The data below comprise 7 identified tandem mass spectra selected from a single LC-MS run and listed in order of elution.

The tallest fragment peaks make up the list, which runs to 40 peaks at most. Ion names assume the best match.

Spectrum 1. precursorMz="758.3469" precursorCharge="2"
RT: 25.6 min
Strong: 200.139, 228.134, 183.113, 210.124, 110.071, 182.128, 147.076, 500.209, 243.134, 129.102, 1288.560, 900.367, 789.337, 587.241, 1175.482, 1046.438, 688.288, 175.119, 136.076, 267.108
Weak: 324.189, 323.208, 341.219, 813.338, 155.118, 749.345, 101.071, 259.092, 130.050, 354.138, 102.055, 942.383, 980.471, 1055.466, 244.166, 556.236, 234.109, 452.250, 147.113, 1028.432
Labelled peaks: 147.076 is y1 | 234.109 is y2 | 500.209 is y4 | 587.241 is y5 | 688.288 is y6 | 789.337 is y7 | 1046.438 is y9 | 1175.482 is y10 | 1288.560 is y11 | 228.134 is b2 | 341.219 is b3 | 130.050 is y1-NH3 | 900.367 is y8-NH3 | 1028.432 is y9-H2O | 210.124 is b2-H2O | 323.208 is b3-H2O | 324.189 is b3-NH3 | 452.250 is b4-H2O | 101.071 is a1 | 200.139 is a2 | 749.345 is p-H2O++ | 243.134 is int. IE | 259.092 is int. EE | 267.108 is int. HE | 354.138 is int. SHE | 102.055 is Imm-E | 110.071 is Imm-H
ID: QVIEEQTTSHESQ
Confidence in the match: high
Not ruled out: none close
Mods: none
Precursor error: -3.7 ppm
Explained intensity: 74%

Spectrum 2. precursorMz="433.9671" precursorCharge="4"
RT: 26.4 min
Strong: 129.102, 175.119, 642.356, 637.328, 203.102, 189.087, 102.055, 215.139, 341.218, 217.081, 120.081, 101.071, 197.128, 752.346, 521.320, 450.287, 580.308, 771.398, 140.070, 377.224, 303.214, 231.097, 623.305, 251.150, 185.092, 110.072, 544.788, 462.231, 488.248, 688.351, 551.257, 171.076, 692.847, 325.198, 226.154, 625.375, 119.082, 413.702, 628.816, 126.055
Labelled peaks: 175.119 is y1 | 488.248 is y7++ | 544.788 is y8++ | 580.308 is y9++ | 637.328 is y10++ | 231.097 is b2 | 628.816 is y10-NH3++ | 692.847 is y11-NH3++ | 203.102 is a2 | 101.071 is Imm-Q | 102.055 is Imm-E
ID: TETQNALKEEEERR
Confidence in the match: fairly high
Not ruled out: none close
Mods: none
Precursor error: +0.3 ppm
Explained intensity: 31%

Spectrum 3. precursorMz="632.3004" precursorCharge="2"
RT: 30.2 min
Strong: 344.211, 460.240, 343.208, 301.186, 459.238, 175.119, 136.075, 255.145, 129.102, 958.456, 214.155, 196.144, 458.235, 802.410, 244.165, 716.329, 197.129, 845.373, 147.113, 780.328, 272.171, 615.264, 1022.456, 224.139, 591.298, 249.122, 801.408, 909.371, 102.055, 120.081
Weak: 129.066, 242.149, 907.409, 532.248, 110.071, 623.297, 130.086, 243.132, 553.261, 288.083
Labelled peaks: 175.119 is y1 | 532.248 is y4 | 780.328 is y6 | 909.371 is y7 | 1022.456 is y8 | 242.149 is b2 | 716.329 is y6-CH4SO | 845.373 is y7-CH4SO | 958.456 is y8-CH4SO | 224.139 is b2-H2O | 214.155 is a2 | 623.297 is p-H2O++ | 102.055 is Imm-E
ID: QILETM(+15.99)QNDR
Confidence in the match: fairly high
Not ruled out: none close
Mods: oxidation on M6
Precursor error: -4.9 ppm
Explained intensity: 26%

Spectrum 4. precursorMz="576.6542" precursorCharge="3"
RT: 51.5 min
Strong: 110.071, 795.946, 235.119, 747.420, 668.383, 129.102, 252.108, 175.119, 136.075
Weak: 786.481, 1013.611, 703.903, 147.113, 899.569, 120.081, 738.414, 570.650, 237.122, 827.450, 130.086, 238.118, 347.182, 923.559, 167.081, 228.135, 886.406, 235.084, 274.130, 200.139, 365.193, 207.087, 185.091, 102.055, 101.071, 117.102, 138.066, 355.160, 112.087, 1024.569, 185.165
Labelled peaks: 175.119 is y1 | 827.450 is y7 | 668.383 is y12++ | 703.903 is y13++ | 747.420 is y14++ | 795.946 is y15++ | 235.119 is b2 | 738.414 is y14-H2O++ | 570.650 is p-H2O+++ | 167.081 is int. PS-H2O | 185.091 is int. PS | 110.071 is Imm-H | 112.087 is Imm-R-NH3
ID: HPSAPAALRPNWALAR
Confidence in the match: fairly high
Not ruled out: none close
Mods: none
Precursor error: +1.6 ppm
Explained intensity: 58%
Probably mixed in: HNISLVAQLR/2 at m/z 575.84, with 252.108 is b2 | 365.193 is b3 | 786.481 is y7 | 899.569 is y8 | 1013.611 is y9

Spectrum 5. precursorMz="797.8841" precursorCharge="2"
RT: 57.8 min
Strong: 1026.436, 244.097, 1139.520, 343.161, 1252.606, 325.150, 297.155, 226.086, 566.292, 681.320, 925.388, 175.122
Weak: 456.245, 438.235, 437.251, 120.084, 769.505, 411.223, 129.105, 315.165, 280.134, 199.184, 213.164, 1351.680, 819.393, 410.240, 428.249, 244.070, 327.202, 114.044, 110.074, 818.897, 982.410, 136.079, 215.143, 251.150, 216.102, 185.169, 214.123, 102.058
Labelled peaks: 437.251 is y3 | 566.292 is y4 | 681.320 is y5 | 925.388 is y7 | 1026.436 is y8 | 1139.520 is y9 | 1252.606 is y10 | 1351.680 is y11 | 343.161 is b3 | 456.245 is b4 | 325.150 is b3-H2O | 438.235 is b4-H2O | 315.165 is a3 | 428.249 is a4 | 327.202 is int. NVL
ID: ENVLITEDDEYVR
Confidence in the match: high
Not ruled out: none close
Mods: none
Precursor error: +0.9 ppm
Explained intensity: 63%

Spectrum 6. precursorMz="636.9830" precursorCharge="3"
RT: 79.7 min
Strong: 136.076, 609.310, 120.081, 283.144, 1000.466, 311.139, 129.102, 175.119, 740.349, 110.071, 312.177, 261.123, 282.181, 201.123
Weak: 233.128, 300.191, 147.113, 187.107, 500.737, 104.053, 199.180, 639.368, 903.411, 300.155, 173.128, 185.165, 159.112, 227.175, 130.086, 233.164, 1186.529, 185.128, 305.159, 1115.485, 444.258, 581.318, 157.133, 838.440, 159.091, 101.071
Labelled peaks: 175.119 is y1 | 312.177 is y2 | 609.310 is y5 | 305.159 is y5++ | 740.349 is y6 | 903.411 is y7 | 1000.466 is y8 | 500.737 is y8++ | 1115.485 is y9 | 1186.529 is y10 | 311.139 is b2 | 283.144 is a2 | 157.133 is int. LA-CO | 159.112 is int. SV-CO | 173.128 is int. LS-CO | 185.128 is int. LA | 187.107 is int. SV | 201.123 is int. LS | 233.128 is int. PY-CO | 261.123 is int. PY | 282.181 is int. LSV-H2O | 300.155 is int. LAD | 300.191 is int. LSV | 104.053 is Imm-M | 110.071 is Imm-H | 120.081 is Imm-F | 136.076 is Imm-Y
ID: YFLSVLADPYMPAEHR
Confidence in the match: high
Not ruled out: none close
Mods: none
Precursor error: +1.7 ppm
Explained intensity: 84%

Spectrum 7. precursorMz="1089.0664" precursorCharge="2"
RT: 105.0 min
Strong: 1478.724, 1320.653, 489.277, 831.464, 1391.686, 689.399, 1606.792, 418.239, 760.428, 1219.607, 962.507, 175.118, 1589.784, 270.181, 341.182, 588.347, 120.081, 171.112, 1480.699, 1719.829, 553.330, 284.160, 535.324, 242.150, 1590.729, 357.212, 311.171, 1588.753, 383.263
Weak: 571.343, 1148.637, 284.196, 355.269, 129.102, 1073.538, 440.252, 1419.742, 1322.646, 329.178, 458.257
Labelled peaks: 175.118 is y1 | 418.239 is y4 | 489.277 is y5 | 588.347 is y6 | 689.399 is y7 | 760.428 is y8 | 831.464 is y9 | 962.507 is y10 | 1219.607 is y12 | 1320.653 is y13 | 1391.686 is y14 | 1478.724 is y15 | 1606.792 is y16 | 171.112 is b2 | 270.181 is b3 | 357.212 is b4 | 458.257 is b5 | 571.343 is b6 | 1589.784 is b16 | 1073.538 is y11-NH3 | 440.252 is b5-H2O | 553.330 is b6-H2O | 242.150 is int. LQ
ID: GLVSTLQSATEQMAATVAGSVR
Confidence in the match: high
Not ruled out: none close
Mods: none
Precursor error: +1.1 ppm
Explained intensity: 77%

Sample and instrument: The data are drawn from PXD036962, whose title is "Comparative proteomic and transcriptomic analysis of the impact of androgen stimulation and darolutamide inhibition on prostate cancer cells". Source species: Homo sapiens. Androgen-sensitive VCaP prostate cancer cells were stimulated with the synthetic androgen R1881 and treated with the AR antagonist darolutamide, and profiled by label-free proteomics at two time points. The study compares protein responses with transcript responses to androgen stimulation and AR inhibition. Enzymatic digestion was performed using trypsin. For these measurements the instrument was Q Exactive Plus and fragmentation was done by HCD.